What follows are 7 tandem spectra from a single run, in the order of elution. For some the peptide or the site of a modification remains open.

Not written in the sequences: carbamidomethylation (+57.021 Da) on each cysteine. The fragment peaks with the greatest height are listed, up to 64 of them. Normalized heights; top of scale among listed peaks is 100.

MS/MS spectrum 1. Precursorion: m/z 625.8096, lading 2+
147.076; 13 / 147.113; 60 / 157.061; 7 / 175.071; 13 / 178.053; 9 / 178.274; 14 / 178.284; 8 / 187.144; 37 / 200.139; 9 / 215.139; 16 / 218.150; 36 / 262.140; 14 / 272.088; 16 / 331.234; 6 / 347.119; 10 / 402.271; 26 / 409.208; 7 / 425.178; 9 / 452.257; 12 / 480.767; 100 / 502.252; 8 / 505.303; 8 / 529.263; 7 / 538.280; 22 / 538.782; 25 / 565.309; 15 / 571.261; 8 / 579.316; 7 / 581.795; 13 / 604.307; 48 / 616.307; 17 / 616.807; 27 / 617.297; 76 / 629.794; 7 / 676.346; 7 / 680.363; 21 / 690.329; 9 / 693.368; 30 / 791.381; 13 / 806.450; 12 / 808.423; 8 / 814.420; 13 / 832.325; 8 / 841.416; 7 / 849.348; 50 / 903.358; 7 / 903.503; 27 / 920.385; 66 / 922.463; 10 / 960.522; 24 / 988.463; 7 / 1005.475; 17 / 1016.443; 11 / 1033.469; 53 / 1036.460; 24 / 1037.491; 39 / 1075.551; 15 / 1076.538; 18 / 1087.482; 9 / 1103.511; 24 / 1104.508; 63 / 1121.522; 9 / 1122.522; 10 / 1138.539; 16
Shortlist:
1) [Carbamyl]-NRQEYDALAK - likely, 70%
Peak labels:
147.076; 13 = unknown / 147.113; 60 = y1 / 157.061; 7 = unknown / 175.071; 13 = unknown / 178.053; 9 = unknown / 178.274; 14 = unknown / 178.284; 8 = unknown / 187.144; 37 = unknown / 200.139; 9 = y2-H2O / 215.139; 16 = unknown / 218.150; 36 = y2 / 262.140; 14 = unknown / 272.088; 16 = unknown / 331.234; 6 = y3 / 347.119; 10 = unknown / 402.271; 26 = y4 / 409.208; 7 = unknown / 425.178; 9 = b6²⁺ / 452.257; 12 = unknown / 480.767; 100 = unknown / 502.252; 8 = unknown / 505.303; 8 = unknown / 529.263; 7 = unknown / 538.280; 22 = y9-H2O²⁺ / 538.782; 25 = y9-H2O²⁺ 13C / 565.309; 15 = unknown / 571.261; 8 = b4 / 579.316; 7 = unknown / 581.795; 13 = unknown / 604.307; 48 = unknown / 616.307; 17 = unknown / 616.807; 27 = prec-H2O²⁺ / 617.297; 76 = prec-NH3²⁺ / 629.794; 7 = unknown / 676.346; 7 = unknown / 680.363; 21 = y6 / 690.329; 9 = unknown / 693.368; 30 = unknown / 791.381; 13 = unknown / 806.450; 12 = unknown / 808.423; 8 = unknown / 814.420; 13 = unknown / 832.325; 8 = b6-NH3 / 841.416; 7 = unknown / 849.348; 50 = b6 / 903.358; 7 = b7-NH3 / 903.503; 27 = unknown / 920.385; 66 = b7 / 922.463; 10 = unknown / 960.522; 24 = unknown / 988.463; 7 = unknown / 1005.475; 17 = a8 / 1016.443; 11 = b8-NH3 / 1033.469; 53 = b8 / 1036.460; 24 = unknown / 1037.491; 39 = unknown / 1075.551; 15 = y9-H2O / 1076.538; 18 = y9-NH3 / 1087.482; 9 = b9-NH3 / 1103.511; 24 = unknown / 1104.508; 63 = b9 / 1121.522; 9 = unknown / 1122.522; 10 = unknown / 1138.539; 16 = unknown
Likely interfering peptide: SSDGPIQRFDK [z=2] - 175.071 -> b2 | 262.140 -> y2 | 347.119 -> b4 | 409.208 -> y3 | 565.309 -> y4 | 693.368 -> y5 | 806.450 -> y6 | 841.416 -> b8 | 903.503 -> y7 | 960.522 -> y8 | 1103.511 -> b10

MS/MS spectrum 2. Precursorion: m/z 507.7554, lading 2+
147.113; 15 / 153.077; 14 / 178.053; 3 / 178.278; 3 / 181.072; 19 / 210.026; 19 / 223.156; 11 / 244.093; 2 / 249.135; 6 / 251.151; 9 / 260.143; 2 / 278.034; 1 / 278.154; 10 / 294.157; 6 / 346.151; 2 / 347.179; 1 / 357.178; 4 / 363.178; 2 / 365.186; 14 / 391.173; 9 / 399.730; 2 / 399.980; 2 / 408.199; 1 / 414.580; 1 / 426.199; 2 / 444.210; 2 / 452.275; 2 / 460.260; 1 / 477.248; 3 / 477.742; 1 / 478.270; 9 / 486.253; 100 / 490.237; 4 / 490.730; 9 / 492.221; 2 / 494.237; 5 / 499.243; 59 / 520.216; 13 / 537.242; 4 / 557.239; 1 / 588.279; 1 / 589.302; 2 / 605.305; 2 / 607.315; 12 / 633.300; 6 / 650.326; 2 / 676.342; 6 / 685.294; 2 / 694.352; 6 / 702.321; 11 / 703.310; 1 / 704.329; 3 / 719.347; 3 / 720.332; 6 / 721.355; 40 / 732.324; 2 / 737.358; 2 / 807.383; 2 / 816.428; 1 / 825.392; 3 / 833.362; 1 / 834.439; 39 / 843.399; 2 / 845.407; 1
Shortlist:
1) [Carbamyl]-HINELSMK - very likely, 90%
Backbone bonds with an ion: 7 of 7
Peak labels:
147.113; 15 = y1 / 153.077; 14 = a1 / 178.053; 3 = unknown / 178.278; 3 = unknown / 181.072; 19 = b1 / 210.026; 19 = unknown / 223.156; 11 = unknown / 244.093; 2 = internal-NE / 249.135; 6 = unknown / 251.151; 9 = unknown / 260.143; 2 = y2-H2O / 278.034; 1 = unknown / 278.154; 10 = y2 / 294.157; 6 = b2 / 346.151; 2 = unknown / 347.179; 1 = y3-H2O / 357.178; 4 = internal-INE / 363.178; 2 = unknown / 365.186; 14 = y3 / 391.173; 9 = b3-NH3 / 399.730; 2 = unknown / 399.980; 2 = unknown / 408.199; 1 = b3 / 414.580; 1 = unknown / 426.199; 2 = unknown / 444.210; 2 = internal-NELS / 452.275; 2 = unknown / 460.260; 1 = y4-H2O / 477.248; 3 = unknown / 477.742; 1 = unknown / 478.270; 9 = y4 / 486.253; 100 = unknown / 490.237; 4 = unknown / 490.730; 9 = unknown / 492.221; 2 = unknown / 494.237; 5 = unknown / 499.243; 59 = prec-NH3²⁺ / 520.216; 13 = b4-NH3 / 537.242; 4 = b4 / 557.239; 1 = unknown / 588.279; 1 = unknown / 589.302; 2 = y5-H2O / 605.305; 2 = unknown / 607.315; 12 = y5 / 633.300; 6 = b5-NH3 / 650.326; 2 = b5 / 676.342; 6 = unknown / 685.294; 2 = unknown / 694.352; 6 = unknown / 702.321; 11 = unknown / 703.310; 1 = unknown / 704.329; 3 = y6-NH3 / 719.347; 3 = b6-H2O / 720.332; 6 = b6-NH3 / 721.355; 40 = y6 / 732.324; 2 = unknown / 737.358; 2 = b6 / 807.383; 2 = unknown / 816.428; 1 = y7-H2O / 825.392; 3 = unknown / 833.362; 1 = unknown / 834.439; 39 = y7 / 843.399; 2 = unknown / 845.407; 1 = unknown

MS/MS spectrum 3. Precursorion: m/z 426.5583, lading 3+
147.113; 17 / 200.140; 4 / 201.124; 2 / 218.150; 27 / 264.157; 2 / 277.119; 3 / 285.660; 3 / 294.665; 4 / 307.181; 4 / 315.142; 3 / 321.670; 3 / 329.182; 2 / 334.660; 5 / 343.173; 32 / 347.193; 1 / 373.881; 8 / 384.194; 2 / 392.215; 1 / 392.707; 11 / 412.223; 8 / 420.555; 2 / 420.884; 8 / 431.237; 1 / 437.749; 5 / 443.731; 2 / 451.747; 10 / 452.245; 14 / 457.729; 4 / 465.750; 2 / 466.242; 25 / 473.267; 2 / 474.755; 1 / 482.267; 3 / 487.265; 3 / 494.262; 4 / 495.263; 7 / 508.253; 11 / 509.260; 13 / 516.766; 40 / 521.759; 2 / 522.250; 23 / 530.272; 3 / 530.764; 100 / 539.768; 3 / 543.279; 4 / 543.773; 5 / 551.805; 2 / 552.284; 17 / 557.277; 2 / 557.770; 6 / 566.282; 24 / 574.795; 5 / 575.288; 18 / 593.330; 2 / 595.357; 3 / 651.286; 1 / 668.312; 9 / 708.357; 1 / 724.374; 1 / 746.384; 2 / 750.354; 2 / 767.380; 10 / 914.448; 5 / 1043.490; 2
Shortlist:
1) [Carbamyl]-DRVRDVFEAK - likely, 80%
Peak labels:
147.113; 17 = y1 / 200.140; 4 = y2-H2O / 201.124; 2 = y2-NH3 / 218.150; 27 = y2 / 264.157; 2 = unknown / 277.119; 3 = internal-FE / 285.660; 3 = b4²⁺ / 294.665; 4 = unknown / 307.181; 4 = unknown / 315.142; 3 = b2 / 321.670; 3 = unknown / 329.182; 2 = y3-H2O / 334.660; 5 = b5-NH3²⁺ / 343.173; 32 = b5²⁺ / 347.193; 1 = y3 / 373.881; 8 = y9³⁺ / 384.194; 2 = b6-NH3²⁺ / 392.215; 1 = unknown / 392.707; 11 = b6²⁺ / 412.223; 8 = unknown / 420.555; 2 = prec-H2O³⁺ / 420.884; 8 = prec-NH3³⁺ / 431.237; 1 = unknown / 437.749; 5 = unknown / 443.731; 2 = unknown / 451.747; 10 = unknown / 452.245; 14 = unknown / 457.729; 4 = b7-NH3²⁺ / 465.750; 2 = unknown / 466.242; 25 = b7²⁺ / 473.267; 2 = y8-H2O²⁺ / 474.755; 1 = unknown / 482.267; 3 = y8²⁺ / 487.265; 3 = unknown / 494.262; 4 = y4 / 495.263; 7 = unknown / 508.253; 11 = unknown / 509.260; 13 = unknown / 516.766; 40 = unknown / 521.759; 2 = b8-H2O²⁺ / 522.250; 23 = b8-NH3²⁺ / 530.272; 3 = unknown / 530.764; 100 = b8²⁺ / 539.768; 3 = unknown / 543.279; 4 = unknown / 543.773; 5 = unknown / 551.805; 2 = y9-NH3²⁺ / 552.284; 17 = unknown / 557.277; 2 = b9-H2O²⁺ / 557.770; 6 = b9-NH3²⁺ / 566.282; 24 = b9²⁺ / 574.795; 5 = unknown / 575.288; 18 = unknown / 593.330; 2 = y5 / 595.357; 3 = unknown / 651.286; 1 = unknown / 668.312; 9 = b5-NH3 / 708.357; 1 = y6 / 724.374; 1 = unknown / 746.384; 2 = unknown / 750.354; 2 = unknown / 767.380; 10 = b6-NH3 / 914.448; 5 = b7-NH3 / 1043.490; 2 = b8-NH3

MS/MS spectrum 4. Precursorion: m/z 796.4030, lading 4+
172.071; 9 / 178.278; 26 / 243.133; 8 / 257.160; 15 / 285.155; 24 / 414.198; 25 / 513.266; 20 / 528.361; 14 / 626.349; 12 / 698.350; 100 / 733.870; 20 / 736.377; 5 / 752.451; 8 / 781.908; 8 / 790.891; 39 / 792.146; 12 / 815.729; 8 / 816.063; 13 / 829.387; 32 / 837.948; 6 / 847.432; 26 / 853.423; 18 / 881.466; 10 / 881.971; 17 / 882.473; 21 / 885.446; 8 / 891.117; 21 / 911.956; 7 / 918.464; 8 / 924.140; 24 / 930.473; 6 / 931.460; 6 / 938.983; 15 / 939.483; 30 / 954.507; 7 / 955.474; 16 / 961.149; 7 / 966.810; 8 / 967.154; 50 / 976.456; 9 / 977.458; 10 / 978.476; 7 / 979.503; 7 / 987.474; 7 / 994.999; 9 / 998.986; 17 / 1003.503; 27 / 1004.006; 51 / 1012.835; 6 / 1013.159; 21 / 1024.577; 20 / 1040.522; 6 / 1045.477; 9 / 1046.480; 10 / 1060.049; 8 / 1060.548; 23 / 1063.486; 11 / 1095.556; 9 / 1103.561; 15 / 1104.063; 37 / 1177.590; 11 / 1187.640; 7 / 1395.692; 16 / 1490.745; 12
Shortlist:
1) ERPVSEMFSLEDSIIEREMMIRNLEK at M+1 - very likely, 90%
Backbone bonds with an ion: 9 of 25
Peak labels:
172.071; 9 = unknown / 178.278; 26 = unknown / 243.133; 8 = unknown / 257.160; 15 = unknown / 285.155; 24 = b5²⁺ / 414.198; 25 = unknown / 513.266; 20 = unknown / 528.361; 14 = unknown / 626.349; 12 = unknown / 698.350; 100 = b6 / 733.870; 20 = unknown / 736.377; 5 = unknown / 752.451; 8 = unknown / 781.908; 8 = unknown / 790.891; 39 = unknown / 792.146; 12 = unknown / 815.729; 8 = unknown / 816.063; 13 = unknown / 829.387; 32 = b7 / 837.948; 6 = y13²⁺ / 847.432; 26 = unknown / 853.423; 18 = unknown / 881.466; 10 = y14²⁺ / 881.971; 17 = y14²⁺ 13C / 882.473; 21 = y14²⁺ 13C2 / 885.446; 8 = unknown / 891.117; 21 = unknown / 911.956; 7 = unknown / 918.464; 8 = unknown / 924.140; 24 = unknown / 930.473; 6 = y15-NH3²⁺ / 931.460; 6 = unknown / 938.983; 15 = y15²⁺ / 939.483; 30 = y15²⁺ 13C / 954.507; 7 = unknown / 955.474; 16 = unknown / 961.149; 7 = unknown / 966.810; 8 = unknown / 967.154; 50 = unknown / 976.456; 9 = b8 / 977.458; 10 = b8 13C / 978.476; 7 = unknown / 979.503; 7 = unknown / 987.474; 7 = unknown / 994.999; 9 = y16-NH3²⁺ / 998.986; 17 = unknown / 1003.503; 27 = y16²⁺ / 1004.006; 51 = y16²⁺ 13C / 1012.835; 6 = unknown / 1013.159; 21 = unknown / 1024.577; 20 = unknown / 1040.522; 6 = unknown / 1045.477; 9 = b9-H2O / 1046.480; 10 = b9-H2O 13C / 1060.049; 8 = y17²⁺ / 1060.548; 23 = y17²⁺ 13C / 1063.486; 11 = b9 / 1095.556; 9 = unknown / 1103.561; 15 = y18²⁺ / 1104.063; 37 = y18²⁺ 13C / 1177.590; 11 = unknown / 1187.640; 7 = unknown / 1395.692; 16 = unknown / 1490.745; 12 = unknown

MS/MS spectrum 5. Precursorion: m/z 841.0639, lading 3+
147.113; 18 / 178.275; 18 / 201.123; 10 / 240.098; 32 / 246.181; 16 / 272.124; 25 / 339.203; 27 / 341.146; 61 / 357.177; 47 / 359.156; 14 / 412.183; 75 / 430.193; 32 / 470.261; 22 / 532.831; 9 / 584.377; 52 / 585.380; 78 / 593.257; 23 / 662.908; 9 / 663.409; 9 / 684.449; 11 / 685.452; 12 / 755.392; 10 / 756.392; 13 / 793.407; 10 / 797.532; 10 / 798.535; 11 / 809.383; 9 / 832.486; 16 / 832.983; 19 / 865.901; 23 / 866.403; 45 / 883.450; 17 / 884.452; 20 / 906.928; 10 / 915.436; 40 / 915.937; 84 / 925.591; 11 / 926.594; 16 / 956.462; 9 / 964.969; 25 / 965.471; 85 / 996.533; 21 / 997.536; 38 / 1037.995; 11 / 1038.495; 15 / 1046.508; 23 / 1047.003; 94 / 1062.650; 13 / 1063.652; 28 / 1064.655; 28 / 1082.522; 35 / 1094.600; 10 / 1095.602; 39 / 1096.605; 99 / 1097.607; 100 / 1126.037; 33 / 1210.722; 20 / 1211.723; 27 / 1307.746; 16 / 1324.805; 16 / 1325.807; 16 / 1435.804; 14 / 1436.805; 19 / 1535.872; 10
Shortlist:
1) [Carbamyl]-DLSAYVVNNADDMDRIMTLGHK - long shot, 35%
Peak labels:
147.113; 18 = y1 / 178.275; 18 = unknown / 201.123; 10 = unknown / 240.098; 32 = unknown / 246.181; 16 = unknown / 272.124; 25 = b2 / 339.203; 27 = unknown / 341.146; 61 = b3-H2O / 357.177; 47 = unknown / 359.156; 14 = b3 / 412.183; 75 = b4-H2O / 430.193; 32 = b4 / 470.261; 22 = unknown / 532.831; 9 = unknown / 584.377; 52 = unknown / 585.380; 78 = unknown / 593.257; 23 = b5 / 662.908; 9 = unknown / 663.409; 9 = unknown / 684.449; 11 = unknown / 685.452; 12 = unknown / 755.392; 10 = unknown / 756.392; 13 = unknown / 793.407; 10 = unknown / 797.532; 10 = unknown / 798.535; 11 = unknown / 809.383; 9 = unknown / 832.486; 16 = unknown / 832.983; 19 = unknown / 865.901; 23 = y15²⁺ / 866.403; 45 = y15²⁺ 13C / 883.450; 17 = unknown / 884.452; 20 = unknown / 906.928; 10 = y16-NH3²⁺ / 915.436; 40 = y16²⁺ / 915.937; 84 = y16²⁺ 13C / 925.591; 11 = unknown / 926.594; 16 = unknown / 956.462; 9 = y17-NH3²⁺ / 964.969; 25 = y17²⁺ / 965.471; 85 = unknown / 996.533; 21 = unknown / 997.536; 38 = unknown / 1037.995; 11 = y18-NH3²⁺ / 1038.495; 15 = y18-NH3²⁺ 13C / 1046.508; 23 = y18²⁺ / 1047.003; 94 = unknown / 1062.650; 13 = unknown / 1063.652; 28 = unknown / 1064.655; 28 = unknown / 1082.522; 35 = unknown / 1094.600; 10 = unknown / 1095.602; 39 = unknown / 1096.605; 99 = unknown / 1097.607; 100 = unknown / 1126.037; 33 = unknown / 1210.722; 20 = unknown / 1211.723; 27 = unknown / 1307.746; 16 = unknown / 1324.805; 16 = unknown / 1325.807; 16 = unknown / 1435.804; 14 = unknown / 1436.805; 19 = unknown / 1535.872; 10 = unknown

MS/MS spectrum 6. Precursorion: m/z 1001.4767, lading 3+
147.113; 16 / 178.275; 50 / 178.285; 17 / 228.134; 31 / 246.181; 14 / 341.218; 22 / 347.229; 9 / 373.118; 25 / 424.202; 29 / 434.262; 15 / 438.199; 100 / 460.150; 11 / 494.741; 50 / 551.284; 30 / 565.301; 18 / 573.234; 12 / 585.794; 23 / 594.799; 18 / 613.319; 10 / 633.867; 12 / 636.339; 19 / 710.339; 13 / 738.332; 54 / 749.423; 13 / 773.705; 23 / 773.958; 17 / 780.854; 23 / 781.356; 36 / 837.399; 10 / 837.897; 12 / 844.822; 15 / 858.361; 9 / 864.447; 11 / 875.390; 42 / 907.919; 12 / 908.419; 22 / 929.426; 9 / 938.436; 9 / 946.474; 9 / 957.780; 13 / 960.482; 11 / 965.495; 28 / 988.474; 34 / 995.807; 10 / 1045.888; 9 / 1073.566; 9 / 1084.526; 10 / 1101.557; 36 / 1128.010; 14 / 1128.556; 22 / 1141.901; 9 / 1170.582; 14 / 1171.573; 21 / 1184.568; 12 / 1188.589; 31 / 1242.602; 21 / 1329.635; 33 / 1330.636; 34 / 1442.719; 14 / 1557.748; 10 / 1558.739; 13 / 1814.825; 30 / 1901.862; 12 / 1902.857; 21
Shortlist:
1) [Carbamyl]-RNFNYHILSPCDLSNYTDLAMSTVK - likely, 75%
Peak labels:
147.113; 16 = y1 / 178.275; 50 = unknown / 178.285; 17 = unknown / 228.134; 31 = unknown / 246.181; 14 = y2 / 341.218; 22 = unknown / 347.229; 9 = y3 / 373.118; 25 = internal-PCD / 424.202; 29 = unknown / 434.262; 15 = y4 / 438.199; 100 = b6²⁺ / 460.150; 11 = internal-SPCD / 494.741; 50 = b7²⁺ / 551.284; 30 = b8²⁺ / 565.301; 18 = y5 / 573.234; 12 = internal-PCDLS / 585.794; 23 = b9-H2O²⁺ / 594.799; 18 = b9²⁺ / 613.319; 10 = unknown / 633.867; 12 = unknown / 636.339; 19 = y6 / 710.339; 13 = a5 / 738.332; 54 = b5 / 749.423; 13 = y7 / 773.705; 23 = unknown / 773.958; 17 = unknown / 780.854; 23 = b12²⁺ / 781.356; 36 = b12²⁺ 13C / 837.399; 10 = b13²⁺ / 837.897; 12 = b13²⁺ 13C / 844.822; 15 = unknown / 858.361; 9 = b6-NH3 / 864.447; 11 = y8 / 875.390; 42 = b6 / 907.919; 12 = y16²⁺ / 908.419; 22 = y16²⁺ 13C / 929.426; 9 = b15-NH3²⁺ / 938.436; 9 = unknown / 946.474; 9 = unknown / 957.780; 13 = unknown / 960.482; 11 = a7 / 965.495; 28 = y9 / 988.474; 34 = b7 / 995.807; 10 = prec-NH3³⁺ / 1045.888; 9 = unknown / 1073.566; 9 = a8 / 1084.526; 10 = b8-NH3 / 1101.557; 36 = b8 / 1128.010; 14 = unknown / 1128.556; 22 = y10 / 1141.901; 9 = unknown / 1170.582; 14 = b9-H2O / 1171.573; 21 = b9-NH3 / 1184.568; 12 = unknown / 1188.589; 31 = b9 / 1242.602; 21 = y11 / 1329.635; 33 = y12 / 1330.636; 34 = y12 13C / 1442.719; 14 = y13 / 1557.748; 10 = y14 / 1558.739; 13 = y14 13C / 1814.825; 30 = y16 / 1901.862; 12 = y17 / 1902.857; 21 = y17 13C

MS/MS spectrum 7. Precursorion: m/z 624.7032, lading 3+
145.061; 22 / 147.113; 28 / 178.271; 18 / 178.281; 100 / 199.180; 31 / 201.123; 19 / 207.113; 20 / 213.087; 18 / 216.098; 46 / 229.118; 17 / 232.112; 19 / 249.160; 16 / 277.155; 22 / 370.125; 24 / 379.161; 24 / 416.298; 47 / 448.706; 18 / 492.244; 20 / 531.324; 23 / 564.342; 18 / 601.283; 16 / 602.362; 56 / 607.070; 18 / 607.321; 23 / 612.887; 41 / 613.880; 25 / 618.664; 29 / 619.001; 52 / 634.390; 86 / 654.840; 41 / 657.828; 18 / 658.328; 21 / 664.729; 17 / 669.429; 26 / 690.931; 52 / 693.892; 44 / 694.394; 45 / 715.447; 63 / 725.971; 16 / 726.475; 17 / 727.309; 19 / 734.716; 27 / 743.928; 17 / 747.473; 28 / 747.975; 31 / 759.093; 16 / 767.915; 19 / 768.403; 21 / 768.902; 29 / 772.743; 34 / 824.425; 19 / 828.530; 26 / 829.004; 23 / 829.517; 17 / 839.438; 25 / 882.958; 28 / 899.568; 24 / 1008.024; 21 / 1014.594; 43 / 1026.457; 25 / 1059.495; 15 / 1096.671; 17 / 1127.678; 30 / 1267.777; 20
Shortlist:
1) SGAYLIPLLERLDLK[Carbamyl]K - long shot, 30%
Peak labels:
145.061; 22 = b2 / 147.113; 28 = y1 / 178.271; 18 = unknown / 178.281; 100 = unknown / 199.180; 31 = unknown / 201.123; 19 = unknown / 207.113; 20 = unknown / 213.087; 18 = unknown / 216.098; 46 = b3 / 229.118; 17 = unknown / 232.112; 19 = unknown / 249.160; 16 = unknown / 277.155; 22 = unknown / 370.125; 24 = unknown / 379.161; 24 = b4 / 416.298; 47 = unknown / 448.706; 18 = unknown / 492.244; 20 = b5 / 531.324; 23 = unknown / 564.342; 18 = unknown / 601.283; 16 = unknown / 602.362; 56 = unknown / 607.070; 18 = unknown / 607.321; 23 = unknown / 612.887; 41 = unknown / 613.880; 25 = unknown / 618.664; 29 = unknown / 619.001; 52 = unknown / 634.390; 86 = y10²⁺ / 654.840; 41 = unknown / 657.828; 18 = unknown / 658.328; 21 = unknown / 664.729; 17 = unknown / 669.429; 26 = unknown / 690.931; 52 = y11²⁺ / 693.892; 44 = unknown / 694.394; 45 = unknown / 715.447; 63 = unknown / 725.971; 16 = unknown / 726.475; 17 = unknown / 727.309; 19 = unknown / 734.716; 27 = unknown / 743.928; 17 = unknown / 747.473; 28 = y12²⁺ / 747.975; 31 = y12²⁺ 13C / 759.093; 16 = unknown / 767.915; 19 = unknown / 768.403; 21 = unknown / 768.902; 29 = unknown / 772.743; 34 = unknown / 824.425; 19 = unknown / 828.530; 26 = unknown / 829.004; 23 = y13²⁺ / 829.517; 17 = unknown / 839.438; 25 = unknown / 882.958; 28 = unknown / 899.568; 24 = unknown / 1008.024; 21 = unknown / 1014.594; 43 = unknown / 1026.457; 25 = unknown / 1059.495; 15 = unknown / 1096.671; 17 = unknown / 1127.678; 30 = unknown / 1267.777; 20 = y10

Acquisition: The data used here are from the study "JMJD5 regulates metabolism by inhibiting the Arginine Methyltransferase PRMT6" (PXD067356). The study's record names Homo sapiens and Mus musculus. Conditions of this sample: genotype: JMJD5 catalytically dead mutant. Digestion enzyme: trypsin. The fragmentation method was HCD, and the measurements were made on Orbitrap Fusion Lumos.